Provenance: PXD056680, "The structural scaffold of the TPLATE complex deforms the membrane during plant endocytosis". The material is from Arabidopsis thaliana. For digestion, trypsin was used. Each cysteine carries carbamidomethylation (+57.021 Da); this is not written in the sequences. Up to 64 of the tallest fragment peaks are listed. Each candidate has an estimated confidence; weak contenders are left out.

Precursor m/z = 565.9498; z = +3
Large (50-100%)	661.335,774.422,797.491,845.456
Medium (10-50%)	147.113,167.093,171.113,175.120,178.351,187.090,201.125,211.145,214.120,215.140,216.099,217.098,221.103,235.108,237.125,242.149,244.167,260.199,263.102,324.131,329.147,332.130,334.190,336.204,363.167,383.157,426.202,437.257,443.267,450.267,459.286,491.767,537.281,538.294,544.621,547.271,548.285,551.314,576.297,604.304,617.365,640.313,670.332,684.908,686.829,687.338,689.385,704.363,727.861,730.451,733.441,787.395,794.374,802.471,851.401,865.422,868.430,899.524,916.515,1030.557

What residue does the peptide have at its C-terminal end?
Lysine, written K.

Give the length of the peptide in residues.
14 residues.

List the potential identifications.
RLEFDLAM[Oxidation]QSNDLK [99%]

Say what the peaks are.
661.34 → b5
774.42 → b6
845.46 → b7
851.40 → y7
704.36 → y6
147.11 → y1
787.40 → y7-CH4SO
260.20 → y2
687.34 → y6-NH3
576.30 → y5
426.20 → y7++
544.62 → parent-CH4SO+++
640.31 → y11-H2O++
604.30 → b10++